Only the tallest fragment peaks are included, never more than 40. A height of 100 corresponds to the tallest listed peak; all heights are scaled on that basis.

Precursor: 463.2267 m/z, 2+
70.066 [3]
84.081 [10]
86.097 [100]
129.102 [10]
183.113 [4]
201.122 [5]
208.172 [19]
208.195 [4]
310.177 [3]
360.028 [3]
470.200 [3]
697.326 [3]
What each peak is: y2 +YK 310.177, y3 +C[+57.0215] 470.200, y6 +GGL 697.326, y1-H2O 129.102, a2 201.122, Imm-K-NH3 84.081, Imm-L/I 86.097
Possible identities:
1. LDGGLC[+57.0215]YK | 90%
Theoretical neutral mass: 924.4375 Da
Mass error: +1.5 ppm
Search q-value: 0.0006
Source protein: Cysteine-rich venom protein (A0A646QDZ8)
Position in protein: 272-279
Measured neutral mass: 924.439 Da
Order not shown by the fragments: L1-D2, G3-L5, Y7-K8

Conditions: The biological material was derived from Hemiscolopendra marginata. Sample details: material: whole venom; treatment: spiked with E. coli protein standards. The peptides result from digestion with trypsin. Note that the instrument was Q Exactive.